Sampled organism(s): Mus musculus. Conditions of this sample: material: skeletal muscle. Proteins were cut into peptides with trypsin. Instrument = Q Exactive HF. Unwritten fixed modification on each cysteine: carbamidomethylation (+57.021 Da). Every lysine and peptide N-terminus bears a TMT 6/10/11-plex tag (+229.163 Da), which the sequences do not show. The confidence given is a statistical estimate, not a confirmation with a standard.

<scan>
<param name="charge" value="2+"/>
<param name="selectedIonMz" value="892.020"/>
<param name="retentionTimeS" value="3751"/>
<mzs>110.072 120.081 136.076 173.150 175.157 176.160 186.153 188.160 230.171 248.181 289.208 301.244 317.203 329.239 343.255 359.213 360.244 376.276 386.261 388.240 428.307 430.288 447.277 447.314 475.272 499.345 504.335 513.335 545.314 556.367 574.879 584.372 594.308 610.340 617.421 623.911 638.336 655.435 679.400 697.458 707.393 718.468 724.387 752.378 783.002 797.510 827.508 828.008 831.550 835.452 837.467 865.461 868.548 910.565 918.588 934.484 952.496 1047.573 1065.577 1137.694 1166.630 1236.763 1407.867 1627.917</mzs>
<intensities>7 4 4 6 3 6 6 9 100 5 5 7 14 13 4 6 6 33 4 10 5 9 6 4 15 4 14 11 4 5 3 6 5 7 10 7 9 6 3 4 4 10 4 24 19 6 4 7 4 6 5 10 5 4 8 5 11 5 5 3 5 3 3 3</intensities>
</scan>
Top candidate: SASYNLSLTLQK
Assignment confidence: 0.90
Formula: C74[13C]8H137N17[15N]2O24 | Intensity explained: 59% | Cleavages seen: 11 of 11 | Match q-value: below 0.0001 | Protein match: LIM domain-binding protein 3 (Ldb3, Q9JKS4) | Observed mass: 1782.025 Da | Residues the ladder does not order: none
Marked peaks:
- Imm-Y, 136.076
- whole tag, 230.171
- a1, 289.208
- b1, 317.203
- a2, 360.244
- y1, 376.276
- b2, 388.240
- a3, 447.277
- b3, 475.272
- y2, 504.335
- a4, 610.340
- y3, 617.421
- b4, 638.336
- y4, 718.468
- a5, 724.387
- b5, 752.378
- y5, 831.550
- a6, 837.467
- b6, 865.461
- y6, 918.588
- b7-H2O, 934.484
- b7, 952.496
- b8-H2O, 1047.573
- b8, 1065.577
- b9, 1166.630